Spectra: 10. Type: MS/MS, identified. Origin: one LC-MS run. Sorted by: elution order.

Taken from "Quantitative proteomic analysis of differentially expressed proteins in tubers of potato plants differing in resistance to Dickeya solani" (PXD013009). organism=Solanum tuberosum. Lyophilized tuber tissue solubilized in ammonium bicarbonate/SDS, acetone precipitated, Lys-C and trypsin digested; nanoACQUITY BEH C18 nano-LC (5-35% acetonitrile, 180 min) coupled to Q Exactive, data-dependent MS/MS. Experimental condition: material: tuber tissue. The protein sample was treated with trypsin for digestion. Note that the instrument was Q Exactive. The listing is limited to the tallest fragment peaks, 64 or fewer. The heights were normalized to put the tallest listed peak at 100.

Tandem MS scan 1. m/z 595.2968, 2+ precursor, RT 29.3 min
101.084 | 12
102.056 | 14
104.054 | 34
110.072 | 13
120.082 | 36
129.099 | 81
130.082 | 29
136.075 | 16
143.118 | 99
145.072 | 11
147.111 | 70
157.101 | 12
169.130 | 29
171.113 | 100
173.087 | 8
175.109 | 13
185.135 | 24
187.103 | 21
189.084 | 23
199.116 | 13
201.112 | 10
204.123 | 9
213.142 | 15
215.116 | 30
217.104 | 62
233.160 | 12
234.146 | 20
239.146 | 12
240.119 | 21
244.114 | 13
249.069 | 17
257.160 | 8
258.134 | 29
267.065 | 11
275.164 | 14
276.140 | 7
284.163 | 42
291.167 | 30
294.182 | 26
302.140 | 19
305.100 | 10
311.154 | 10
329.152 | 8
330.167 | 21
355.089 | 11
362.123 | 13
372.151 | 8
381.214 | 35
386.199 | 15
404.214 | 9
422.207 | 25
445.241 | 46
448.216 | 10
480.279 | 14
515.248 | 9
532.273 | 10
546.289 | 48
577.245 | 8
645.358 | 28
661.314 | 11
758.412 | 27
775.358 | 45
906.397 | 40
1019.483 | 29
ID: AVLMNEQEQK
Conf.: almost certain
Monoisotopic mass: 1188.5809 Da
Protein: Prefoldin subunit 1 (KY290_032998, A0ABQ7UDR1)
Protein positions: 71-80
Stretches of unproven order: A1-V2, E8-Q9
Fragment matches: 102.056 -> E immonium; 104.054 -> M immonium; 143.118 -> a2; 147.111 -> y1; 171.113 -> b2; 257.160 -> y2-18; 372.151 -> int. NEQ; 386.199 -> y3-18; 404.214 -> y3; 515.248 -> y4-17; 532.273 -> y4; 661.314 -> y5; 775.358 -> y6; 906.397 -> y7; 1019.483 -> y8

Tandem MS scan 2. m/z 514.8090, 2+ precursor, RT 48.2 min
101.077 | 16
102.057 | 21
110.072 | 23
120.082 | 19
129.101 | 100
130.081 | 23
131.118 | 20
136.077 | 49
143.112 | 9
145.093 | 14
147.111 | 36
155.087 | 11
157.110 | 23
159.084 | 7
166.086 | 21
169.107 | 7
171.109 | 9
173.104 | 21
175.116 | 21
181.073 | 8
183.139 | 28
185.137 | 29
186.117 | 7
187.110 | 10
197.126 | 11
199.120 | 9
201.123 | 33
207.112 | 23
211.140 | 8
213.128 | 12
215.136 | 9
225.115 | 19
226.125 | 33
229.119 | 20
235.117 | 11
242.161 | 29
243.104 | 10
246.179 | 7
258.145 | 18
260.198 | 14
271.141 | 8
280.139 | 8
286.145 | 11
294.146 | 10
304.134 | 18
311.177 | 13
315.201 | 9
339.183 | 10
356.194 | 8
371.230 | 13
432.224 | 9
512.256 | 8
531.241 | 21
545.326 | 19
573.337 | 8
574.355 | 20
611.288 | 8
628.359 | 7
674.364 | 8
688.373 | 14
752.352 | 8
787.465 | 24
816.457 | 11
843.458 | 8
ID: IQNVGASLVK
Conf.: highly likely
Monoisotopic mass: 1027.6026 Da
Stretches of unproven order: I1-Q2, G5-L8
Fragment matches: 129.101 -> y1-18; 147.111 -> y1; 246.179 -> y2; 356.194 -> b3; 574.355 -> y6; 787.465 -> y8

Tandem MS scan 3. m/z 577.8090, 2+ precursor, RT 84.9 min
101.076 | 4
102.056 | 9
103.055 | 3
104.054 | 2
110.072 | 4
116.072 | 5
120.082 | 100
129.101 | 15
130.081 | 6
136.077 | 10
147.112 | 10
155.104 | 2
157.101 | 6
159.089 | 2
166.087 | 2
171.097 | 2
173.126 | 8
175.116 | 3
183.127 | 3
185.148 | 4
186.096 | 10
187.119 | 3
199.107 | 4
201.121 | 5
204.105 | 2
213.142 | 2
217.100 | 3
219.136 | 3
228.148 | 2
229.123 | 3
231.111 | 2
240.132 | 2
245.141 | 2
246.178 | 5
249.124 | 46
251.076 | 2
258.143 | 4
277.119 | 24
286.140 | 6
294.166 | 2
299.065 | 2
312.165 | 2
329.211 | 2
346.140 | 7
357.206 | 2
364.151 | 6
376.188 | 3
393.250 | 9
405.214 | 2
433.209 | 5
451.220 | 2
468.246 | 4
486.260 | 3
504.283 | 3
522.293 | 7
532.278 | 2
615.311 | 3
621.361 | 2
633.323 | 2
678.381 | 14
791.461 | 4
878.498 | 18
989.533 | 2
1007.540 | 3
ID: FESLGVEFVK
Conf.: almost certain
Monoisotopic mass: 1153.6019 Da
Stretches of unproven order: none
Fragment matches: 102.056 -> E immonium; 120.082 -> F immonium; 129.101 -> y1-18; 147.112 -> y1; 201.121 -> int. SL; 246.178 -> y2; 249.124 -> a2; 258.143 -> int. SLG; 277.119 -> b2; 286.140 -> int. GVE; 346.140 -> b3-18; 364.151 -> b3; 376.188 -> int. VEF; 393.250 -> y3; 433.209 -> int. GVEF; 504.283 -> y4-18; 522.293 -> y4; 615.311 -> b6-18; 621.361 -> y5; 633.323 -> b6; 678.381 -> y6; 791.461 -> y7; 878.498 -> y8; 989.533 -> y9-18; 1007.540 -> y9

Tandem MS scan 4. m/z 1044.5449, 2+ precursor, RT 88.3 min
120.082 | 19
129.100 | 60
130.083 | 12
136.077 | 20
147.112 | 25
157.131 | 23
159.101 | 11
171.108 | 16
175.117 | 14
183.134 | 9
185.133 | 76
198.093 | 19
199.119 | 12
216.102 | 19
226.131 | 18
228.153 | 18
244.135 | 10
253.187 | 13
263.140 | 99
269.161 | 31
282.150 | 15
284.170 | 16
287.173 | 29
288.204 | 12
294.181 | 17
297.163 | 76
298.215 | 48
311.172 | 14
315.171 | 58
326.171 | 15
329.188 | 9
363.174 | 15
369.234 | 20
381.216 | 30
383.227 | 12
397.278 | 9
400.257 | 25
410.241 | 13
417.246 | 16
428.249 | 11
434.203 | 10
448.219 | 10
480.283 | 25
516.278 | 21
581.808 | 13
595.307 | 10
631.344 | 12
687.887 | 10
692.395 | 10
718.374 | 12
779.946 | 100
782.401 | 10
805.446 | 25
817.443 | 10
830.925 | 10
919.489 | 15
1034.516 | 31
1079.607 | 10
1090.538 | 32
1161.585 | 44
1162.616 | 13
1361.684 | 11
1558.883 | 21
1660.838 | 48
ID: AGSVIPTTSLAGSEVSVDEIR
Conf.: almost certain
Monoisotopic mass: 2087.0746 Da
Stretches of unproven order: A1-S3, S9-L10, G12-E14, V17-D18
Fragment matches: 175.117 -> y1; 216.102 -> b3; 287.173 -> a4; 288.204 -> y2; 315.171 -> b4; 400.257 -> a5; 410.241 -> b5-18; 417.246 -> y3; 428.249 -> b5; 631.344 -> y5; 718.374 -> y6; 782.401 -> y15^2; 817.443 -> y7; 830.925 -> y16^2; 1090.538 -> y10; 1161.585 -> y11; 1361.684 -> y13; 1660.838 -> y16

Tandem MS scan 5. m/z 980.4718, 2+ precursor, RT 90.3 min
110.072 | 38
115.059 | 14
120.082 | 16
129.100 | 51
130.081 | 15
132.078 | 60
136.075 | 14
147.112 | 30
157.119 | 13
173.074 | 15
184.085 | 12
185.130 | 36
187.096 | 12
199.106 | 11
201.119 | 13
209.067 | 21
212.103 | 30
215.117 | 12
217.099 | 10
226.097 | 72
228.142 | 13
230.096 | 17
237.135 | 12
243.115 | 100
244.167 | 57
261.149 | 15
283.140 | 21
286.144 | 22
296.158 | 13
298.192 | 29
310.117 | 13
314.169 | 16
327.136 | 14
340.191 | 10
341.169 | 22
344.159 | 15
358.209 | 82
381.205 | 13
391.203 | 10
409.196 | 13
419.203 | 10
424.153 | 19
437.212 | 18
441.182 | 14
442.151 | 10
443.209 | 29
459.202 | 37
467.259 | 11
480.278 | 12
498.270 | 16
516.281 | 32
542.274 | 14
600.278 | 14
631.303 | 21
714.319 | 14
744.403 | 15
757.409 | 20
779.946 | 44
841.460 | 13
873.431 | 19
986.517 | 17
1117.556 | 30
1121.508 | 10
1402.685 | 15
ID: NQTDVDAVMLEIDGTPNK
Conf.: almost certain
Monoisotopic mass: 1958.9255 Da
Stretches of unproven order: N1-T3, D4-V5, D6-V8, G14-T15, P16-N17
Fragment matches: 147.112 -> y1; 215.117 -> a2; 327.136 -> b3-17; 344.159 -> b3; 358.209 -> y3; 442.151 -> b4-17; 498.270 -> y5-18; 516.281 -> y5; 631.303 -> y6; 744.403 -> y7; 873.431 -> y8; 986.517 -> y9; 1117.556 -> y10; 1402.685 -> y13

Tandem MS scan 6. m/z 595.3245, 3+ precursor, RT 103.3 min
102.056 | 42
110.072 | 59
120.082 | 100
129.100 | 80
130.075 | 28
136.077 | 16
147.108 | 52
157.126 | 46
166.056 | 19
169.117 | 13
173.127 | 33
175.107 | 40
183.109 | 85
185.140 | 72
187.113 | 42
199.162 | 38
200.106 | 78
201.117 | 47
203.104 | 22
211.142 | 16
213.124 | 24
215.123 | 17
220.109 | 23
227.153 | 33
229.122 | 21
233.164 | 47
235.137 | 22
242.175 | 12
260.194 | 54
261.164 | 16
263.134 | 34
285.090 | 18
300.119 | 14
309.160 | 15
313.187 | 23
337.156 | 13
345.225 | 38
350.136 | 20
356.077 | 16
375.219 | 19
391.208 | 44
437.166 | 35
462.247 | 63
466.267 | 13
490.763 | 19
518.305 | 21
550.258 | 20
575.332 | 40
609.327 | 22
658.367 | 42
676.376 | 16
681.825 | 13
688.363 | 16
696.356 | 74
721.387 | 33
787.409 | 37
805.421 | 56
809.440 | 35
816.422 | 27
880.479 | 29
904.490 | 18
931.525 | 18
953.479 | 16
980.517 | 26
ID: LDTTIIFPEEHLLSR
Conf.: highly likely
Monoisotopic mass: 1782.9516 Da
Protein: monodehydroascorbate reductase (NADH) (KY290_035469, A0ABQ7U7V3)
Protein positions: 231-245
Stretches of unproven order: L1-D2, T3-F7, P8-E10, H11-S14
Fragment matches: 102.056 -> E immonium; 110.072 -> H immonium; 120.082 -> F immonium; 229.122 -> b2; 313.187 -> y5^2; 490.763 -> y8^2; 696.356 -> b12-18^2; 805.421 -> b14^2; 980.517 -> y8

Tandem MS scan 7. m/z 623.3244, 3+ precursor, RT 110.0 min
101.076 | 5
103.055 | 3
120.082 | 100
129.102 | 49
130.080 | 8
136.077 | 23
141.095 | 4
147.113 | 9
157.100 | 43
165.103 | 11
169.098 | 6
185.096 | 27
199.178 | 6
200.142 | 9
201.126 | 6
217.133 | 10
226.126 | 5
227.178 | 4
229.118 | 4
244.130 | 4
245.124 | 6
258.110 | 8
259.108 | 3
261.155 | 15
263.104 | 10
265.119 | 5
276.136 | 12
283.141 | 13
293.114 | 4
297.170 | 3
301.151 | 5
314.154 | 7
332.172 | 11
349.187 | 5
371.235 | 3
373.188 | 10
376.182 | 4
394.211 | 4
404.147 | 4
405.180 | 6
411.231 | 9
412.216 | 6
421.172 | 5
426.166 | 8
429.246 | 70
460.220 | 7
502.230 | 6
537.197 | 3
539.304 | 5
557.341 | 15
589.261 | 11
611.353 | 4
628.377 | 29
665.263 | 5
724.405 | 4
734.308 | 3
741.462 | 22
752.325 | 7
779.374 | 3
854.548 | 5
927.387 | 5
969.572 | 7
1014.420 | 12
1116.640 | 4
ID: SPFQEYFDILAKPANK
Conf.: almost certain
Monoisotopic mass: 1866.9516 Da
Stretches of unproven order: S1-Q4, P13-A14
Fragment matches: 120.082 -> F immonium; 129.102 -> y1-18; 136.077 -> Y immonium; 147.113 -> y1; 169.098 -> int. PA; 229.118 -> int. DI; 244.130 -> y2-17; 258.110 -> int. QE; 261.155 -> y2; 263.104 -> int. FD; 265.119 -> int. EY-28; 276.136 -> int. FQ; 283.141 -> int. PAN; 293.114 -> int. EY; 371.235 -> y7^2; 373.188 -> int. PFQ; 405.180 -> int. FQE; 412.216 -> y4-17; 421.172 -> int. QEY; 426.166 -> int. YFD; 429.246 -> y4; 460.220 -> b4; 502.230 -> int. PFQE; 557.341 -> y5; 589.261 -> b5; 611.353 -> y6-17; 628.377 -> y6; 734.308 -> b6-18; 741.462 -> y7; 752.325 -> b6; 854.548 -> y8; 969.572 -> y9; 1014.420 -> b8; 1116.640 -> y10

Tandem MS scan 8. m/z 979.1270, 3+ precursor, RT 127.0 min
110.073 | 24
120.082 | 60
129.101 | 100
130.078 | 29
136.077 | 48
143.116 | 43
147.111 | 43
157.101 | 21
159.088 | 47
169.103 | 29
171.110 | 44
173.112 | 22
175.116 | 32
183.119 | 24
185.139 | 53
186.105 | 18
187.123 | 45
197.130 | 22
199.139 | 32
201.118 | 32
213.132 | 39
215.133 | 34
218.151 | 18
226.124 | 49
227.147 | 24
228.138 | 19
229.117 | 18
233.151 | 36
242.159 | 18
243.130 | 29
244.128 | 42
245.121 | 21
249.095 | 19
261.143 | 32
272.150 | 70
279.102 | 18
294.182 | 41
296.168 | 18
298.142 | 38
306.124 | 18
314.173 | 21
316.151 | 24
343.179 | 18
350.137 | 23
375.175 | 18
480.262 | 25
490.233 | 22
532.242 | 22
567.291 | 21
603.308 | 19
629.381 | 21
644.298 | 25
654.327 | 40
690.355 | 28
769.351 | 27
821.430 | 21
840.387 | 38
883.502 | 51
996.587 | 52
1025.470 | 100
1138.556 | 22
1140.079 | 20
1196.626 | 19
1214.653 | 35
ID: VGDYDASLGTM(ox)LLETGGTIGQADSSWFK
Conf.: highly likely
Monoisotopic mass: 2934.3593 Da
Stretches of unproven order: V1-T18, G20-Q21
Fragment matches: 120.082 -> F immonium; 129.101 -> a2; 136.077 -> Y immonium; 147.111 -> y1; 244.128 -> a3; 294.182 -> y2; 350.137 -> int. YDA; 480.262 -> y3; 567.291 -> y4; 654.327 -> y5; 769.351 -> y6; 840.387 -> y7; 1025.470 -> y9; 1138.556 -> y10

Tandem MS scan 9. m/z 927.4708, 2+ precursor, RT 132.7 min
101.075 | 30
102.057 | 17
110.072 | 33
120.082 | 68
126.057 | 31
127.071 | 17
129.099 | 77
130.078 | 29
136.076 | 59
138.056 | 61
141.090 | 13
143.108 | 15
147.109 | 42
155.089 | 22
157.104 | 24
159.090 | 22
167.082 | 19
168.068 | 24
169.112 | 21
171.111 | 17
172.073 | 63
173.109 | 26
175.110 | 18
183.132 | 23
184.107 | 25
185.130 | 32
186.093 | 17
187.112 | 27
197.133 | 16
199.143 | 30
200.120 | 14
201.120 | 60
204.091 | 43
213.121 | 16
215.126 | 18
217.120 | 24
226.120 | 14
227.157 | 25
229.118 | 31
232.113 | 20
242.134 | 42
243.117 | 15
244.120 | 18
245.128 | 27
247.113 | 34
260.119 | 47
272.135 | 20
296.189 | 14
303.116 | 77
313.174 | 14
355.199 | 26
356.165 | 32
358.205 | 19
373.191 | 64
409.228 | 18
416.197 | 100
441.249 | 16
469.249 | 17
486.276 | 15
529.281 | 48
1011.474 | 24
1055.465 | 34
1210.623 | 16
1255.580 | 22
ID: QMLLLSLGTGTNSEFDK
Conf.: highly likely
Monoisotopic mass: 1852.9241 Da
Stretches of unproven order: Q1-L3, S6-L7, G8-K17
Fragment matches: 120.082 -> F immonium; 232.113 -> a2; 356.165 -> b3-17; 373.191 -> b3; 469.249 -> b4-17; 486.276 -> b4; 1055.465 -> y10; 1255.580 -> y12

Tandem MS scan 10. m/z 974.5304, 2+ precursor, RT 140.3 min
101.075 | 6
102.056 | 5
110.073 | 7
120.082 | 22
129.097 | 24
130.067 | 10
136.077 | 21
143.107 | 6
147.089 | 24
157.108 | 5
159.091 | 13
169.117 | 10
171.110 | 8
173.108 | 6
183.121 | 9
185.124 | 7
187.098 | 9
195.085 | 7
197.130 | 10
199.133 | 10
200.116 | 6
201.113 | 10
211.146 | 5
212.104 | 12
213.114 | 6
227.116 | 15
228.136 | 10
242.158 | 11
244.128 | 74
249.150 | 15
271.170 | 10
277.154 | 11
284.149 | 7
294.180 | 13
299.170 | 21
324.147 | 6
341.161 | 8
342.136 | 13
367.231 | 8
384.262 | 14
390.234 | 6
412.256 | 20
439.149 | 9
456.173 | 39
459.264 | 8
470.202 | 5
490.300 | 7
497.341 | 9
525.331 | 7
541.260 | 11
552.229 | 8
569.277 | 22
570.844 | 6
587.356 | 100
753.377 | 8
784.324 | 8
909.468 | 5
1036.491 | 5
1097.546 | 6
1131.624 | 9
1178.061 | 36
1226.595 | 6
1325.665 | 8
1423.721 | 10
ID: GLGALIYEGSWTIPPVFK
Conf.: almost certain
Monoisotopic mass: 1947.0506 Da
Stretches of unproven order: G1-L2, Y7-E8, G9-I13, P15-V16, F17-K18
Fragment matches: 102.056 -> E immonium; 120.082 -> F immonium; 136.077 -> Y immonium; 159.091 -> W immonium; 171.110 -> b2; 228.136 -> b3; 277.154 -> y2-17; 294.180 -> y2; 299.170 -> b4; 384.262 -> a5; 390.234 -> int. LIY; 412.256 -> b5; 490.300 -> y4; 497.341 -> a6; 525.331 -> b6; 587.356 -> y5; 1131.624 -> y10; 1423.721 -> y12